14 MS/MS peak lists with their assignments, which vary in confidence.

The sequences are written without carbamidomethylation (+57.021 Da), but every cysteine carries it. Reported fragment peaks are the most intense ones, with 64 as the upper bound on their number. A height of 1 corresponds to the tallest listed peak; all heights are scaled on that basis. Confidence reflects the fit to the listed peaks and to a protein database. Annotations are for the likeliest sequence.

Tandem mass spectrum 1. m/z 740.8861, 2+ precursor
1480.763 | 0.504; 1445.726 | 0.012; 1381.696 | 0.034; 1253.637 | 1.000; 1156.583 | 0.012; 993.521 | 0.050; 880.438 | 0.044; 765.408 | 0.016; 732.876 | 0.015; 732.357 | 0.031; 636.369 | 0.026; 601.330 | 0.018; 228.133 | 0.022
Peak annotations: 228.133 b2+, 601.330 b5+, 636.369 y4+, 765.408 y5+, 880.438 y6+, 993.521 y7+, 1156.583 y8+, 1253.637 y9+, 1381.696 y10+, 1480.763 prec+
Best match: VQPYLDEFQK[+86.0368]K
Chance of being right: 0.85
Calculated monoisotopic mass: 1479.7609 Da
Bond coverage: 7 of 10

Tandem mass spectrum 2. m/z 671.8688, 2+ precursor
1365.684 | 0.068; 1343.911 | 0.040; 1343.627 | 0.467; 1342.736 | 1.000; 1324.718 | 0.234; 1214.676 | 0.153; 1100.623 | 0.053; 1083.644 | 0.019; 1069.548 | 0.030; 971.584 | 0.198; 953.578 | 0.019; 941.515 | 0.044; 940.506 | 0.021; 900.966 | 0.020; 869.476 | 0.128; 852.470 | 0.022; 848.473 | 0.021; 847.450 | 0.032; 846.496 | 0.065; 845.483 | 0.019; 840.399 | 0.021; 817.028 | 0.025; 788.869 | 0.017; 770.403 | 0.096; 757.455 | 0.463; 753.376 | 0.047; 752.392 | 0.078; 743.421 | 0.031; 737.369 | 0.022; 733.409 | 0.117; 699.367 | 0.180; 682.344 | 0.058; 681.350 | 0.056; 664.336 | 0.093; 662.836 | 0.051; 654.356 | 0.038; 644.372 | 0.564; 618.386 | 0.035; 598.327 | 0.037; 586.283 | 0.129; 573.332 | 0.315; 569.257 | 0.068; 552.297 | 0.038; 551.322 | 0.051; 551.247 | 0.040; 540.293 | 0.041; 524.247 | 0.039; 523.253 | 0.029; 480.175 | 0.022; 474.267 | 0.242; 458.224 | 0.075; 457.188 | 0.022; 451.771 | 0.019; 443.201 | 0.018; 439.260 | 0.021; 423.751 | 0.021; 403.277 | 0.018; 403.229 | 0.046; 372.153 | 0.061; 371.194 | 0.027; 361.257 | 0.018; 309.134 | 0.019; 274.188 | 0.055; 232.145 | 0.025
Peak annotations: 274.188 y2+, 371.194 internal-AVAE, 372.153 b4+, 403.229 y3+, 458.224 internal-NEK[+86.0368], 474.267 y4+, 569.257 b5-NH3+, 573.332 y5+, 586.283 b5+, 644.372 y6+, 681.350 b6-H2O+, 682.344 b6-NH3+, 699.367 b6+, 752.392 b7-H2O+, 753.376 b7-NH3+, 757.455 y7+, 770.403 b7+, 869.476 b8+, 940.506 b9+, 953.578 y8-H2O+, 971.584 y8+, 1069.548 b10+, 1100.623 y9+, 1214.676 y10+, 1342.736 prec+
Best match: GANEK[+86.0368]LAVAEVR
Chance of being right: 0.90
Calculated monoisotopic mass: 1341.7252 Da
Bond coverage: 9 of 11

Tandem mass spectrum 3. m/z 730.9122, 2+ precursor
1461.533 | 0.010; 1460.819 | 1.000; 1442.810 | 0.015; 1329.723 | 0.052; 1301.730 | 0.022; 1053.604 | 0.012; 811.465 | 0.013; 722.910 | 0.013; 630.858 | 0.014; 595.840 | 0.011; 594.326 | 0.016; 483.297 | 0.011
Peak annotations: 483.297 y3+, 594.326 y4-NH3+, 630.858 y10++, 811.465 y6+, 1301.730 a11+, 1329.723 b11+, 1460.819 prec+
Best match: TVAHIQTVQHK[+86.0368]L
Chance of being right: 0.40

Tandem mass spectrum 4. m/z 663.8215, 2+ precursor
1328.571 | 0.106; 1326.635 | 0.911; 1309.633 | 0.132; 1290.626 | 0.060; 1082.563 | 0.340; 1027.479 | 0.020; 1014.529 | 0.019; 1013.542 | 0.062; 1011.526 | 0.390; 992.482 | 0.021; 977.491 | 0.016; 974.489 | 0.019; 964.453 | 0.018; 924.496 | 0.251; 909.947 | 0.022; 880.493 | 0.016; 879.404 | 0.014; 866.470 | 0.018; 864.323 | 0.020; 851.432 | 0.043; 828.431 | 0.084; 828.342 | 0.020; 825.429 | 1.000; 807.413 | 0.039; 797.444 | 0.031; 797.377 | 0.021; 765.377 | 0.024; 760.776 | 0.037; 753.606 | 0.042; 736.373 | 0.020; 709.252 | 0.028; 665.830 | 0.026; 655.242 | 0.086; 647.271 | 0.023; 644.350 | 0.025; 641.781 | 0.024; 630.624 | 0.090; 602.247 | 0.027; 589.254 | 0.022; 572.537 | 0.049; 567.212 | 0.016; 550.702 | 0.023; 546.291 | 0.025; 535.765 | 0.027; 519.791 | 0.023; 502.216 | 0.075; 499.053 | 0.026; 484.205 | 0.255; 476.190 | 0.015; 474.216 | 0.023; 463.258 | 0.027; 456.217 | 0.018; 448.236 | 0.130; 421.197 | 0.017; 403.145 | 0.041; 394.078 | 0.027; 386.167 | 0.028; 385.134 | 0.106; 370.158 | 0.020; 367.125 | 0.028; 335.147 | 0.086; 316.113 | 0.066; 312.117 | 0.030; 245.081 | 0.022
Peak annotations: 245.081 b2+, 316.113 b3+, 335.147 y2+, 385.134 b4-H2O+, 403.145 b4+, 448.236 y3+, 474.216 a5+, 484.205 b5-H2O+, 502.216 b5+, 644.350 y4-H2O+, 647.271 b6-H2O+, 825.429 y5+, 879.404 b7+, 924.496 y6+, 974.489 b8-H2O+, 992.482 b8+, 1011.526 y7+, 1082.563 y8+, 1326.635 prec+
Best match: DEASVYK[+86.0368]ICR
Chance of being right: 0.90
Calculated monoisotopic mass: 1325.6286 Da
Bond coverage: 6 of 9

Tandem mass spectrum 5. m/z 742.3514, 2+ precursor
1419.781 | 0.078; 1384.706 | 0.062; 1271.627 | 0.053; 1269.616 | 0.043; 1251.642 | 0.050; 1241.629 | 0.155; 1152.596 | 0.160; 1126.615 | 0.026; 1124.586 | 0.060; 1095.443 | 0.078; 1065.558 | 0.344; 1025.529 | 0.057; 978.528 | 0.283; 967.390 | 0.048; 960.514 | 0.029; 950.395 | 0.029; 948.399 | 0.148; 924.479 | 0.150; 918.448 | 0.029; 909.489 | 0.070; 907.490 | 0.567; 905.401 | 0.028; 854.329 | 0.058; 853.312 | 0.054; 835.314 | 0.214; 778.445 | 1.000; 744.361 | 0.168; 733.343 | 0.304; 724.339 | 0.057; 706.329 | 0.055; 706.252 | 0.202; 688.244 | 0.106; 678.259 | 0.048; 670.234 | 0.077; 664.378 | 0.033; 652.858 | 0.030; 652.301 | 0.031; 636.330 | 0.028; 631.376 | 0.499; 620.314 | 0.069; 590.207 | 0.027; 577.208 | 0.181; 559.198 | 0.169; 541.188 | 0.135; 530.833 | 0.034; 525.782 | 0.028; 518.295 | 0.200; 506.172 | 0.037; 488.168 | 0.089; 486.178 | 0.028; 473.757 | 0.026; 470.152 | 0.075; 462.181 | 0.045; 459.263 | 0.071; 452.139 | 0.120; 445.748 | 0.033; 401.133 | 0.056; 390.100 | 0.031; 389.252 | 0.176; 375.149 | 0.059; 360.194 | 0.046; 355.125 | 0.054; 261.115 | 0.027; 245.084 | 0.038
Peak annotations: 375.149 internal-SSAE, 389.252 y2+, 401.133 b4-H2O+, 488.168 b5-H2O+, 506.172 b5+, 518.295 y3+, 559.198 b6-H2O+, 577.208 b6+, 620.314 y10++, 631.376 y4+, 678.259 a7+, 688.244 b7-H2O+, 706.252 b7+, 733.343 prec-H2O++, 778.445 y5+, 835.314 b8-H2O+, 853.312 b8+, 907.490 y6+, 948.399 b9-H2O+, 960.514 y7-H2O+, 978.528 y7+, 1065.558 y8+, 1095.443 b10+, 1152.596 y9+
Best match: EDSSSAEFLEK[+86.0368]R
Chance of being right: 0.90
Calculated monoisotopic mass: 1482.6838 Da
Bond coverage: 9 of 11

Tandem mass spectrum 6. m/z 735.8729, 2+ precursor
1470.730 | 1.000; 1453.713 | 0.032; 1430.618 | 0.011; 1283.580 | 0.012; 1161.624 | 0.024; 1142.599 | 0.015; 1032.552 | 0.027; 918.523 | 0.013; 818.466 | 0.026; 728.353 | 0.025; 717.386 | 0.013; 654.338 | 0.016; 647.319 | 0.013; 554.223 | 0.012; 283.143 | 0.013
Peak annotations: 283.143 a2+, 554.223 b4+, 654.338 y10++, 818.466 y6+, 1032.552 y8+, 1142.599 y9-H2O+
Best match: YFQDVEK[+86.0368]VTQK
Chance of being right: 0.30

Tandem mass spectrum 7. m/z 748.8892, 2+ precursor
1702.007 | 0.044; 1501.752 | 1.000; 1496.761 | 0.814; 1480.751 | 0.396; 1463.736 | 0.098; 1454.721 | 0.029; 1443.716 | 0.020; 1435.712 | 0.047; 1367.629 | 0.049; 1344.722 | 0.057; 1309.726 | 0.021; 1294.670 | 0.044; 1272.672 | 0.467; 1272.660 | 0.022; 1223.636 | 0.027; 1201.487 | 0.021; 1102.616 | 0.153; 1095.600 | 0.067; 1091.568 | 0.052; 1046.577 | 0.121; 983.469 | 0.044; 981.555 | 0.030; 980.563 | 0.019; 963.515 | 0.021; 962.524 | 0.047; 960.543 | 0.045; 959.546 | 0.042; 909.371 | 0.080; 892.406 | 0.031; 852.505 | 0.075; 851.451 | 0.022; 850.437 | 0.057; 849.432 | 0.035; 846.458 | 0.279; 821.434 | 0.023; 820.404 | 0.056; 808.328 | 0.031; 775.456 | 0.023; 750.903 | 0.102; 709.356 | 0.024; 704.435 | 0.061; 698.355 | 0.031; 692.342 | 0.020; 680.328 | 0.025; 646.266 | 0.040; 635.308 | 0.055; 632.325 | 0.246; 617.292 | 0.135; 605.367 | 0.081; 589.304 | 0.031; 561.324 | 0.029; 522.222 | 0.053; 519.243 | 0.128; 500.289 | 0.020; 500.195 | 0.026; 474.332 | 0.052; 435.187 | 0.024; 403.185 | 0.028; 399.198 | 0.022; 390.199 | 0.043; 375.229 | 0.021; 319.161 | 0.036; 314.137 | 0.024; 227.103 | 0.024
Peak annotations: 403.185 b4+, 474.332 y3+, 500.195 b5-NH3+, 605.367 y4+, 646.266 b6+, 698.355 y11++, 704.435 y5+, 892.406 b8+, 962.524 y7-H2O+, 963.515 y7-NH3+, 980.563 y7+, 1223.636 y9+, 1294.670 y10+, 1496.761 prec+
Best match: TTAENEFVMLK[+86.0368]K
Chance of being right: 0.25
Other contenders: TTAENEFVMLKK[+86.0368] - 0.15

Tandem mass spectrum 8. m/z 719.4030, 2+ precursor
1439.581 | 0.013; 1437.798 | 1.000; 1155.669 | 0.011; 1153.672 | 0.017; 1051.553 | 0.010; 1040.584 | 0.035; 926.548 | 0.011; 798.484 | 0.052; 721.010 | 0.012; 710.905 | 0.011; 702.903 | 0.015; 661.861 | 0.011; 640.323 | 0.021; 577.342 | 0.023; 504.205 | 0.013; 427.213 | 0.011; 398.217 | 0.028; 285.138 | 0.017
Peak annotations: 285.138 b2+, 398.217 b3+, 577.342 y9++, 640.323 b5+, 798.484 y6+, 926.548 y7+, 1040.584 y8+, 1153.672 y9+, 1437.798 prec+
Best match: FHINQPALK[+86.0368]QR
Chance of being right: 0.30

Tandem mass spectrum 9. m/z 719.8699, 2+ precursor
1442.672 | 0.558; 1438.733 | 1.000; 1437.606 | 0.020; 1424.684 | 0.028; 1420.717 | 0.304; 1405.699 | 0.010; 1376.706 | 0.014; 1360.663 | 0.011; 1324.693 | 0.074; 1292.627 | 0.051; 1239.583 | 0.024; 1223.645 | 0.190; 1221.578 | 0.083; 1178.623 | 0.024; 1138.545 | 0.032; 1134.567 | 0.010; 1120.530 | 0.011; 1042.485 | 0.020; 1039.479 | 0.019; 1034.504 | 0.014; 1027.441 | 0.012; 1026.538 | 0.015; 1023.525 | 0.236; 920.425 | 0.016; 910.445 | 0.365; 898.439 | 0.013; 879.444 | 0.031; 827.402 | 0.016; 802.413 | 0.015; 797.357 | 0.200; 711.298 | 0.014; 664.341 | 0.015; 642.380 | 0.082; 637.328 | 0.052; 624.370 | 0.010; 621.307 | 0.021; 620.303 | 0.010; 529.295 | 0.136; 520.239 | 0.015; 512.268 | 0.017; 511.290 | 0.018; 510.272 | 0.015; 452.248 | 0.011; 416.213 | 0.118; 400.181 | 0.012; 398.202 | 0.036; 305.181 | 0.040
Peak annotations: 305.181 y3+, 398.202 b3-H2O+, 416.213 b3+, 452.248 y4+, 511.290 b4-H2O+, 512.268 y9++, 529.295 b4+, 620.303 y6-NH3+, 624.370 b5-H2O+, 637.328 y6+, 642.380 b5+, 797.357 y7+, 802.413 b6+, 910.445 y8+, 1023.525 y9+, 1134.567 b9+, 1223.645 y10+, 1292.627 b11+, 1324.693 y11+, 1438.733 prec+
Best match: NTK[+72.0211]IICQGFTGK
Chance of being right: 0.90
Calculated monoisotopic mass: 1437.7286 Da
Bond coverage: 9 of 11

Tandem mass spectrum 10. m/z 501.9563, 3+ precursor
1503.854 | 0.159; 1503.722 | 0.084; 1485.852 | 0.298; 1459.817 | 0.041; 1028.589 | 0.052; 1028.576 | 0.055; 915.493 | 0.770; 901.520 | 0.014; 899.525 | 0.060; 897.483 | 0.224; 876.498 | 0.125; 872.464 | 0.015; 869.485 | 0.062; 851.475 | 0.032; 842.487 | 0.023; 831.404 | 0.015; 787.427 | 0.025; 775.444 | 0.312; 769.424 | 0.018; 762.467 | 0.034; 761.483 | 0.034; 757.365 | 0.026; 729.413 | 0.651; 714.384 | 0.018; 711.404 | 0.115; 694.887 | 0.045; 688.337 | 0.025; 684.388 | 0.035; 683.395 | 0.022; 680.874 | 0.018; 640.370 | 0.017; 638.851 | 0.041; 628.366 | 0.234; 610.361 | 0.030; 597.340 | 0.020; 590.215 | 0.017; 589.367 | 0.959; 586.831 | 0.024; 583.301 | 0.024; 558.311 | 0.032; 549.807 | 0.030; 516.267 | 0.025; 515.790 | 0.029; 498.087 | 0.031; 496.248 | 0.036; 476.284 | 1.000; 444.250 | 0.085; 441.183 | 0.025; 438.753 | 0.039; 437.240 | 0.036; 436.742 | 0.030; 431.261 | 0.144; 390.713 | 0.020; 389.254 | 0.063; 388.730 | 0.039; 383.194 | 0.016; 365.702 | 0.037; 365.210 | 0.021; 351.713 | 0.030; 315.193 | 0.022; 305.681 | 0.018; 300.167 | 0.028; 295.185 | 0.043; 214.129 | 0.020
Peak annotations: 295.185 y5++, 305.681 b5-H2O++, 365.210 b6++, 389.254 y3+, 438.753 y7++, 476.284 y4+, 558.311 b9++, 589.367 y5+, 610.361 b5-H2O+, 628.366 b5+, 638.851 y10++, 711.404 b6-H2O+, 729.413 b6+, 775.444 y6+, 876.498 y7+, 897.483 b7-H2O+, 915.493 b7+, 1028.576 b8+, 1503.854 prec+
Best match: KVEGK[+86.0368]TWLSTIR
Chance of being right: 0.90
Calculated monoisotopic mass: 1502.8457 Da
Bond coverage: 6 of 11

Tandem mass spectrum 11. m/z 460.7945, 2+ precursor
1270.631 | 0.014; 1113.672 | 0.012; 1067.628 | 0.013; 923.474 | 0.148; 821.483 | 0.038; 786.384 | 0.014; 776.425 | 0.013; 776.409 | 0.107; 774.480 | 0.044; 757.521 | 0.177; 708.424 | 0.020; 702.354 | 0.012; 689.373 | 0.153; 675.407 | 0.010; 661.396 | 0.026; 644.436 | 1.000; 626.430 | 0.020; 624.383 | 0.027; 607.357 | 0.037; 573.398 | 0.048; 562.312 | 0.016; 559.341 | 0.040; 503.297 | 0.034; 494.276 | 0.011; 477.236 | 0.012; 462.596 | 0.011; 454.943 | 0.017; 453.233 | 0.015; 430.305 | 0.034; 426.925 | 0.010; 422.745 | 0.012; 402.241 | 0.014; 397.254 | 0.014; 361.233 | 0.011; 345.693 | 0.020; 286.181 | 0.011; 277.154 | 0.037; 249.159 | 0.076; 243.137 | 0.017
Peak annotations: 249.159 a2+, 277.154 b2+, 573.398 y4+, 644.436 y5+, 661.396 b5+, 757.521 y6+, 774.480 b6+
Best match: YIAK[+86.0368]VLK
Chance of being right: 0.85
Calculated monoisotopic mass: 919.5743 Da
Bond coverage: 5 of 6

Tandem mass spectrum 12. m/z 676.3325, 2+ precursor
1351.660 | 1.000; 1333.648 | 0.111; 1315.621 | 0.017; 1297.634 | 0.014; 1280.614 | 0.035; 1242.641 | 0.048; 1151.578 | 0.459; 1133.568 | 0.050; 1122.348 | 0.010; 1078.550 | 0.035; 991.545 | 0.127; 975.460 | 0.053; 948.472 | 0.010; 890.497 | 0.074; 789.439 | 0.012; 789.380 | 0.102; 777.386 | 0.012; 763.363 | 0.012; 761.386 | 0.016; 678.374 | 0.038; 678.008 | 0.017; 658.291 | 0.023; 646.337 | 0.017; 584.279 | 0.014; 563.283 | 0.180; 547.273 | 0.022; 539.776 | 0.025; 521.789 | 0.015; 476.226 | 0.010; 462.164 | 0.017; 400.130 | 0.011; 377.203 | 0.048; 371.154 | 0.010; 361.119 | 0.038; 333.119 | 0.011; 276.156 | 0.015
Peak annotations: 276.156 y2+, 333.119 a3+, 361.119 b3+, 377.203 y3+, 462.164 b4+, 563.283 y4+, 658.291 b5-H2O+, 761.386 a6+, 789.380 b6+, 890.497 y6+, 975.460 b7+, 991.545 y7+, 1133.568 y8-H2O+, 1151.578 y8+, 1280.614 y9+, 1351.660 prec+
Best match: AECTK[+86.0368]IWTEK
Chance of being right: 0.90
Calculated monoisotopic mass: 1350.6490 Da
Bond coverage: 7 of 9

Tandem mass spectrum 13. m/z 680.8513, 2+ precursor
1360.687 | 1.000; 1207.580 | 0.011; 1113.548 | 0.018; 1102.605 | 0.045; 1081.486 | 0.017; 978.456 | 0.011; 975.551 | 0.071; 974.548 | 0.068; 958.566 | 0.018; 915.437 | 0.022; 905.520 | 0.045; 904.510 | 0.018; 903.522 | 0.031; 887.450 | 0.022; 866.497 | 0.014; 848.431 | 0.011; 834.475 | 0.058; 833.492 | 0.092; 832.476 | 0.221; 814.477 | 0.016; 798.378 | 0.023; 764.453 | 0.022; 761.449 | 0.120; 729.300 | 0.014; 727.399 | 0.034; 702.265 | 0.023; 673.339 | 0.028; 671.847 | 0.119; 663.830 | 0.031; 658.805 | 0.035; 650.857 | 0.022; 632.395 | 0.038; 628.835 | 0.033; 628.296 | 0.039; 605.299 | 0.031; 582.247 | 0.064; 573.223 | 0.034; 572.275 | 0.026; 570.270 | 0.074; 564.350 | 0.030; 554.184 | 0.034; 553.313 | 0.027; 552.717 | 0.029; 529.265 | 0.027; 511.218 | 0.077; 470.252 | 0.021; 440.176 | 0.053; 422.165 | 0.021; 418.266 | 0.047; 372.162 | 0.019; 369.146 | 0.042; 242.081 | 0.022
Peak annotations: 369.146 b3-H2O+, 418.266 y4+, 440.176 b4-H2O+, 511.218 b5-H2O+, 582.247 b6-H2O+, 632.395 y5+, 671.847 prec-H2O++, 729.300 b7+, 761.449 y6+, 814.477 y7-H2O+, 832.476 y7+, 903.522 y8+, 974.548 y9+, 975.551 y9+ M+1, 1102.605 y10+, 1113.548 b10+, 1360.687 prec+
Best match: EEQAAAEK[+86.0368]AVTK
Chance of being right: 0.90
Calculated monoisotopic mass: 1359.6882 Da
Bond coverage: 8 of 11

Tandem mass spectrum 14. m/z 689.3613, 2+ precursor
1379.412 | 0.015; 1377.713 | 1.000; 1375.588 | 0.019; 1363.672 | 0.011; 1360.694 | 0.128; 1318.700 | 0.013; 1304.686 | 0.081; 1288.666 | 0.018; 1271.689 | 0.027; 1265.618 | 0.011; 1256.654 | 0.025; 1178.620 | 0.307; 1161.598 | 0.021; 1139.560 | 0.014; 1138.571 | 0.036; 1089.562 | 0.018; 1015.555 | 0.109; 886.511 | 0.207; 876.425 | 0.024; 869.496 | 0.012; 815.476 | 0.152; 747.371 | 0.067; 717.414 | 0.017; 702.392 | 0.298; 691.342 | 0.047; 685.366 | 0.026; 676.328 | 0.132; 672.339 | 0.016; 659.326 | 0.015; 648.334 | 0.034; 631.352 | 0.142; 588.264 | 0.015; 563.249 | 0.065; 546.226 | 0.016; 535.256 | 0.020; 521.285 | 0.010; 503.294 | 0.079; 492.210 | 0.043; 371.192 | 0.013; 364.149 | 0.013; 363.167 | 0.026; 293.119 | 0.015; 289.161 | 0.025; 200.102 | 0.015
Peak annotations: 200.102 b2+, 289.161 y2+, 363.167 b3+, 364.149 internal-YEA, 492.210 b4+, 503.294 y3+, 535.256 a5+, 546.226 b5-NH3+, 563.249 b5+, 631.352 y4+, 648.334 a6+, 676.328 b6+, 685.366 y5-NH3+, 702.392 y5+, 747.371 b7+, 815.476 y6+, 886.511 y7+, 1015.555 y8+, 1089.562 b9+, 1161.598 y9-NH3+, 1178.620 y9+, 1288.666 y10-H2O+, 1377.713 prec+
Best match: AQYEALAQK[+86.0368]NR
Chance of being right: 0.90
Calculated monoisotopic mass: 1376.7048 Da
Bond coverage: 8 of 10

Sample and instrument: Sample: Mus musculus. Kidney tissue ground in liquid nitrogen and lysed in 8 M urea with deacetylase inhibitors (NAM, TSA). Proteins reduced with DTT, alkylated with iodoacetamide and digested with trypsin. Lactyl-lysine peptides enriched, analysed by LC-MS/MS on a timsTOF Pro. The sample was digested using trypsin. Instrument = timsTOF Pro. Fragment m/z values are singly charged equivalents where a charge could be assigned, and as recorded otherwise.